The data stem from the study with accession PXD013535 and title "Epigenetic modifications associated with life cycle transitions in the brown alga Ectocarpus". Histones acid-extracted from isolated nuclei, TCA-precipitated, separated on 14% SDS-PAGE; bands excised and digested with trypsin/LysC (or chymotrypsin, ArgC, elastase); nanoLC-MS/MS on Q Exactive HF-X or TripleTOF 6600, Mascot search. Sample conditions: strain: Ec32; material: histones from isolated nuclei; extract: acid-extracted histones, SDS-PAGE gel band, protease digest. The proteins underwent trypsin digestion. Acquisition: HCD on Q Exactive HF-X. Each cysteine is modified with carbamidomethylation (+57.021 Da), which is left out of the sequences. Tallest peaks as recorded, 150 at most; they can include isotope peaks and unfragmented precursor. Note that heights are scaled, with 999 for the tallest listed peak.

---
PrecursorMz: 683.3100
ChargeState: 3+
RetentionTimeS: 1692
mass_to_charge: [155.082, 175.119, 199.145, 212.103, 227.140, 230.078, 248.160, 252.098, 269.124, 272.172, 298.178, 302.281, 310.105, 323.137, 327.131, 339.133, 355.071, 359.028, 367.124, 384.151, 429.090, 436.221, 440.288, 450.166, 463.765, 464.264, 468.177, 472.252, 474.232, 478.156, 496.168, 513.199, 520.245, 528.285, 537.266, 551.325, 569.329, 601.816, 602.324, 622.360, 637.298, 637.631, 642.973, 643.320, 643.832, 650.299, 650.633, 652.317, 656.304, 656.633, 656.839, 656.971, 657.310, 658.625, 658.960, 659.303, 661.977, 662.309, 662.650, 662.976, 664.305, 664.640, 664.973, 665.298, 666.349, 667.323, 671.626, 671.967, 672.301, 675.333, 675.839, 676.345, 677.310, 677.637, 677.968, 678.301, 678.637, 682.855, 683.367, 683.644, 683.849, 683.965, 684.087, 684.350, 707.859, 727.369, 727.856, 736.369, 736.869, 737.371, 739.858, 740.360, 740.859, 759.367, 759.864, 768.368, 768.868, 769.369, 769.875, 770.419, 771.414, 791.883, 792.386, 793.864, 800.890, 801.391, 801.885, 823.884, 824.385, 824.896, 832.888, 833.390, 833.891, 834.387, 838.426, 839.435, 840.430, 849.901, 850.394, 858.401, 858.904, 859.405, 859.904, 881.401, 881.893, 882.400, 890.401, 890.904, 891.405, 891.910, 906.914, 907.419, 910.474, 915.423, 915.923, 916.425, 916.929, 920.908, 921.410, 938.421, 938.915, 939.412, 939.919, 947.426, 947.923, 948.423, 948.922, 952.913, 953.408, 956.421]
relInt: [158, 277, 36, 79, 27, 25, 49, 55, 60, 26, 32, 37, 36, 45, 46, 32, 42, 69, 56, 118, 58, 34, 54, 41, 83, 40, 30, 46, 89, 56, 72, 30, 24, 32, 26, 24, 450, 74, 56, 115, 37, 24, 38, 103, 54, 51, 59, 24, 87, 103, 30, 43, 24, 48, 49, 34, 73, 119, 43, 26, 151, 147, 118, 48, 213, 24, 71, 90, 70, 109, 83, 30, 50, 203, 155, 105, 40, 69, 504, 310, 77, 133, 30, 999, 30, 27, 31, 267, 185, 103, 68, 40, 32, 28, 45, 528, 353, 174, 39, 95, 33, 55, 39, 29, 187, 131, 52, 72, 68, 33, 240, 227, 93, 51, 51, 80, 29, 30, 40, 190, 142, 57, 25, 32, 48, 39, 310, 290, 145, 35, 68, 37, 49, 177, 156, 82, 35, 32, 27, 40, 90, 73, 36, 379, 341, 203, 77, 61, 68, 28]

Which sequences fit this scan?
GPNDEGEM(ox)FERPAKPSDR, probability 99%

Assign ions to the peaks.
155.082: b(2)+, 175.119: y(1)+, 212.103: int. PN, 230.078: int. ND, 252.098: b(3)-NH3+, 269.124: b(3)+, 327.131: int. PND, 367.124: b(4)-NH3+, 384.151: b(4)+, 463.765: y(8)++, 464.264: y(8)++ iso1, 474.232: y(4)+, 496.168: b(5)-NH3+, 513.199: b(5)+, 528.285: y(9)++, 601.816: y(10)++, 602.324: y(10)++ iso1, 661.977: prec-CH4SO+++, 662.309: prec-CH4SO+++ iso1, 664.305: y(17)+++, 664.640: y(17)+++ iso1, 664.973: y(17)+++ iso2, 675.333: y(11)++, 675.839: y(11)++ iso1, 676.345: y(11)++ iso2, 677.310: prec-H2O+++, 677.637: prec-NH3+++, 677.968: prec-NH3+++ iso1, 678.301: prec-NH3+++ iso2, 678.637: prec-NH3+++ iso3, 707.859: y(12)-CH4SO++, 736.369: y(13)-CH4SO++, 736.869: y(13)-CH4SO++ iso1, 737.371: y(13)-CH4SO++ iso2, 739.858: y(12)++, 740.360: y(12)++ iso1, 740.859: y(12)++ iso2, 759.367: y(13)-H2O++, 759.864: y(13)-NH3++, 768.368: y(13)++, 768.868: y(13)++ iso1, 769.369: y(13)++ iso2, 769.875: y(13)++ iso3, 770.419: y(7)+, 800.890: y(14)-CH4SO++, 801.391: y(14)-CH4SO++ iso1, 801.885: y(14)-CH4SO++ iso2, 823.884: y(14)-H2O++, 824.385: y(14)-H2O++ iso1, 832.888: y(14)++, 833.390: y(14)++ iso1, 833.891: y(14)++ iso2, 834.387: y(14)++ iso3, 858.401: y(15)-CH4SO++, 858.904: y(15)-CH4SO++ iso1, 859.405: y(15)-CH4SO++ iso2, 859.904: y(15)-CH4SO++ iso3, 881.401: y(15)-H2O++, 881.893: y(15)-NH3++, 882.400: y(15)-NH3++ iso1, 890.401: y(15)++, 890.904: y(15)++ iso1, 891.405: y(15)++ iso2, 891.910: y(15)++ iso3, 915.423: y(16)-CH4SO++, 915.923: y(16)-CH4SO++ iso1, 916.425: y(16)-CH4SO++ iso2, 916.929: y(16)-CH4SO++ iso3, 938.421: y(16)-H2O++, 938.915: y(16)-NH3++, 939.412: y(16)-NH3++ iso1, 939.919: y(16)-NH3++ iso2, 947.426: y(16)++, 947.923: y(16)++ iso1, 948.423: y(16)++ iso2, 948.922: y(16)++ iso3